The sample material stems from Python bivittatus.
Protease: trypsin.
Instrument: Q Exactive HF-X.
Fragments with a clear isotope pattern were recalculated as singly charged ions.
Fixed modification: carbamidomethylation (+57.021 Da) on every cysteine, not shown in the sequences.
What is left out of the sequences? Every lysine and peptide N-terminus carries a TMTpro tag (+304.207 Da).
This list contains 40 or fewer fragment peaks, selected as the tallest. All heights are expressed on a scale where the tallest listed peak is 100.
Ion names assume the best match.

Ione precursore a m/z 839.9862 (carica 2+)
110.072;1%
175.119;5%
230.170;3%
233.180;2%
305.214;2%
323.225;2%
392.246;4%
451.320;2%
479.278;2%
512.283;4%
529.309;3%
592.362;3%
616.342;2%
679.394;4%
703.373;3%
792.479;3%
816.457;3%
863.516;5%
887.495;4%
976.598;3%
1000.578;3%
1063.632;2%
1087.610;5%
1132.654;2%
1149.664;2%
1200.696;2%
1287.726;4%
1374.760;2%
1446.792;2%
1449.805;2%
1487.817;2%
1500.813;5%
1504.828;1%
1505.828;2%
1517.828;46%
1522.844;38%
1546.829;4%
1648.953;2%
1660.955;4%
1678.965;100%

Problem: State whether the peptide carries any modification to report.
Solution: No, none to report.

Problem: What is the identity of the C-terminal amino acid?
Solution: Arginine, R.

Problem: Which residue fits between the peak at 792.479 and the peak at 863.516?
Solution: gap=71.037; residue=alanine (A); residue mass=71.037

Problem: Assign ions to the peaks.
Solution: y1 (175.119), cleaved tag (305.214), b1 (392.246), b2 (479.278), y5-NH3 (512.283), y5 (529.309), b3 (592.362), y6 (616.342), b4 (679.394), y7 (703.373), b5 (792.479), y8 (816.457), b6 (863.516), y9 (887.495), b7 (976.598), y10 (1000.578), b8 (1063.632), y11 (1087.610), b9-H2O (1132.654), y12 (1200.696), y13 (1287.726), prec (1678.965)

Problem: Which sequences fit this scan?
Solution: SSLSLALSSPGSLR, firm

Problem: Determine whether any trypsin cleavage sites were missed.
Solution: No.